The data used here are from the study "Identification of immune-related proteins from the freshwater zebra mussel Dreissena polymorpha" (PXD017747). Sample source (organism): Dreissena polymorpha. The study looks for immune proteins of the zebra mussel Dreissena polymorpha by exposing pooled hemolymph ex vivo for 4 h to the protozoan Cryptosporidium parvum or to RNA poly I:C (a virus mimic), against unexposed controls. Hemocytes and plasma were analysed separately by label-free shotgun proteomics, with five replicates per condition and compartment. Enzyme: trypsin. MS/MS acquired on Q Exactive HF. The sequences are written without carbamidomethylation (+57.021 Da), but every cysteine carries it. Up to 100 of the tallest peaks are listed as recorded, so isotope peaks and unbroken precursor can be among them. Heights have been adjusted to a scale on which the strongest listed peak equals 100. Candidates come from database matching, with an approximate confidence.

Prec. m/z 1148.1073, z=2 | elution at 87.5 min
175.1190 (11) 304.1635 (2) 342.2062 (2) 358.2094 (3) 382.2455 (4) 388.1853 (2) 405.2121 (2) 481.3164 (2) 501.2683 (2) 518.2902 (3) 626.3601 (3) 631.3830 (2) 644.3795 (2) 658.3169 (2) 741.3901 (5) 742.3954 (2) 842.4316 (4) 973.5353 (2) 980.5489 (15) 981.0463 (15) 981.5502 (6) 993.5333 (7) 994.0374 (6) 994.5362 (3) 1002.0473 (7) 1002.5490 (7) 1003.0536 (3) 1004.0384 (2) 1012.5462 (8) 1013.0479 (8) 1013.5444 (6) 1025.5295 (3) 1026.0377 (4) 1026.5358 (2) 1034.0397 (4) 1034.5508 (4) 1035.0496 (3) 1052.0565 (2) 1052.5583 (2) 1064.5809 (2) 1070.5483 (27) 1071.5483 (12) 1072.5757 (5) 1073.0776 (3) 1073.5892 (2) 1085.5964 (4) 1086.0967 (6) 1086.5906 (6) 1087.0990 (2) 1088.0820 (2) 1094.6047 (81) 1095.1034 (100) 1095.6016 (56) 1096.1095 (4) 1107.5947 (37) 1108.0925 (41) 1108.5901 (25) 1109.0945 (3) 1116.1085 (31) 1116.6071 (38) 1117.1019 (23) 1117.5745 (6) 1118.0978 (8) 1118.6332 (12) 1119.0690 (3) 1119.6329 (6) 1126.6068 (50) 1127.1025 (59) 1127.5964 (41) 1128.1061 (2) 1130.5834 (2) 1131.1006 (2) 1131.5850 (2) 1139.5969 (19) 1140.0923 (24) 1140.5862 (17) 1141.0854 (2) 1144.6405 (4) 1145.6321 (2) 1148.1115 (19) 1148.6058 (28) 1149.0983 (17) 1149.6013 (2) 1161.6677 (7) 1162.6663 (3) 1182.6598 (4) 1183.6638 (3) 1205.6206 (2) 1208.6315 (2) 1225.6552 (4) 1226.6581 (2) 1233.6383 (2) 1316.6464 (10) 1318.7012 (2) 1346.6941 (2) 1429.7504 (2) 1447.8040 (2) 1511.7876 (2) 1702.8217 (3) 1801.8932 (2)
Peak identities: 175.1190: y1 | 304.1635: y2 | 342.2062: b3 | 388.1853: y3-NH3 | 405.2121: y3 | 501.2683: y4-NH3 | 518.2902: y4 | 626.3601: b6 | 631.3830: y5 | 741.3901: b7 | 742.3954: b7 isotope | 1002.0473: y17-CH4SO++ | 1002.5490: y17-CH4SO++ isotope | 1003.0536: y17-CH4SO++ 2nd isotope | 1025.5295: y17-NH3++ | 1026.0377: y17-NH3++ isotope | 1026.5358: y17-NH3++ 2nd isotope | 1034.0397: y17++ | 1052.0565: b18-H2O++ | 1052.5583: b18-H2O++ isotope | 1070.5483: b10 | 1071.5483: b10 isotope | 1116.1085: p-CH4SO++ | 1116.6071: p-CH4SO++ isotope | 1117.1019: p-CH4SO++ 2nd isotope | 1139.5969: p-NH3++ | 1140.0923: p-NH3++ isotope | 1140.5862: p-NH3++ 2nd isotope | 1141.0854: p-NH3++ 3rd isotope | 1148.1115: p++ | 1148.6058: p++ isotope | 1149.0983: p++ 2nd isotope | 1149.6013: p++ 3rd isotope | 1161.6677: y9-CH4SO | 1162.6663: y9-CH4SO isotope | 1208.6315: y9-NH3 | 1225.6552: y9 | 1226.6581: y9 isotope | 1318.7012: a12 | 1346.6941: b12
Leading candidate: LDLAGRDLTDYLM[Oxidation]K[Carbamyl]ILTER (90%)
Mods: oxidation on M13 and carbamylation on K14
Chemical formula: C99H167N27O33S
Calculated mass: 2294.1940 Da
Precursor error: +2.6 ppm